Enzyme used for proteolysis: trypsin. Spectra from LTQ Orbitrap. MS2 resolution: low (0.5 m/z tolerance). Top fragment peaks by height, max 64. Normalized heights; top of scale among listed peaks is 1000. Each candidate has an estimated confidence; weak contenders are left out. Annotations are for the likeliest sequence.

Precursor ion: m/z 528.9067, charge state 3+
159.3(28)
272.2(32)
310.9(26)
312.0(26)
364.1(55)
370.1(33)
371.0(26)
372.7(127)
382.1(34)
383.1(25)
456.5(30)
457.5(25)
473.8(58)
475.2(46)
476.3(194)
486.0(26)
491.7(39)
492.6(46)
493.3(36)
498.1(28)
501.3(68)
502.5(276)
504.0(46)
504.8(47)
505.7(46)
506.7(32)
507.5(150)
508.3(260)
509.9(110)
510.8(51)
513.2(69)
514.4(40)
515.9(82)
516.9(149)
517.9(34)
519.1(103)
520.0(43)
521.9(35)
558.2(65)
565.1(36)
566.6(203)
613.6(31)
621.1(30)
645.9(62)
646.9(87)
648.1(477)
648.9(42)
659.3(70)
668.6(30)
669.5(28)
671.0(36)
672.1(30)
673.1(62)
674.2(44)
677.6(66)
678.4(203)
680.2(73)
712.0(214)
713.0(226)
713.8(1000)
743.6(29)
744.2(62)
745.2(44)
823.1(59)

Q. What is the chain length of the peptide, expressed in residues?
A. Number of residues: 13.

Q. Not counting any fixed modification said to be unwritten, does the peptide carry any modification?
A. Yes, this peptide has a heavy SILAC label on K13.

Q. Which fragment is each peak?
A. 372.7 y6++; 476.3 y11+++; 501.3 y4; 509.9 y12+++; 558.2 y5; 566.6 y9++; 648.1 y10++; 713.8 y11++; 744.2 y6

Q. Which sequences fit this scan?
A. GTMYWSDWGNHPK[Label:13C(6)] (99%)